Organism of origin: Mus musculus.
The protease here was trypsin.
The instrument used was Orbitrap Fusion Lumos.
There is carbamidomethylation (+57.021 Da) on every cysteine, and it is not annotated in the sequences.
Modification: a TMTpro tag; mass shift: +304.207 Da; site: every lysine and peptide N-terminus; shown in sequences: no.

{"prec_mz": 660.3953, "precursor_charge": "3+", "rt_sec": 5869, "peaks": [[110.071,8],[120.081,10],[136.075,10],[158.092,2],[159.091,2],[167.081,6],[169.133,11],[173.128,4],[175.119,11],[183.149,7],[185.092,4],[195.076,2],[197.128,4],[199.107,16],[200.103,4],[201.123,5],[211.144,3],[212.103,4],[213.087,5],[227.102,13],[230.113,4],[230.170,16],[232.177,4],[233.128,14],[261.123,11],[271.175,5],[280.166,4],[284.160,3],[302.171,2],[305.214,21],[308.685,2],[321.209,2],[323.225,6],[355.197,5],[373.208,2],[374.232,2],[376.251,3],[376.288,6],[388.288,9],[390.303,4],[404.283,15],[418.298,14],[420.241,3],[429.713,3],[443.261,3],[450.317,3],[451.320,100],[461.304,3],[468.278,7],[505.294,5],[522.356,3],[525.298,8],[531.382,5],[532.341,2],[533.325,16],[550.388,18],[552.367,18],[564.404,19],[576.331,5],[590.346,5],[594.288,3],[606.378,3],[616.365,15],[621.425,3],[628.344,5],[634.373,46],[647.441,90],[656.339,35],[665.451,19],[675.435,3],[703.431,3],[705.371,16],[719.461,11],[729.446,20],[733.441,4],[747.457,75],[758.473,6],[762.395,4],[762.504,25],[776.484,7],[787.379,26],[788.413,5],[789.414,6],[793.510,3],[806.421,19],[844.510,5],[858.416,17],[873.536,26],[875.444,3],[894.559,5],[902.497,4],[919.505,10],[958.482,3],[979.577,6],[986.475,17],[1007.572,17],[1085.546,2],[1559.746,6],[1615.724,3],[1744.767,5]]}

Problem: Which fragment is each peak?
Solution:
y1	451.320
y2	550.388
y3	647.441
y4	776.484
y5	873.536
b1	404.283
b2	533.325
b3	634.373
b4	747.457
b5	844.510
b6	1007.572
y4-H2O	758.473
b3-H2O	616.365
b4-H2O	729.446
a1	376.288
a3	606.378
a4	719.461
a6	979.577
int(VP-CO)	169.133
int(LP-CO)	183.149
int(VP)	197.128
int(PE-CO)	199.107
int(LP)	211.144
int(PE)	227.102
int(PY-CO)	233.128
int(PY)	261.123
immonium Y	136.075
tag ion	305.214

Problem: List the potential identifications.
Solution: VETLPYVPEPVK
ID confidence: firm
Other possibilities: none in contention

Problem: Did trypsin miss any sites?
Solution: Zero missed sites.

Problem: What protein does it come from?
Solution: Protein ELYS (Ahctf1, Q8CJF7), residues 1650 to 1661.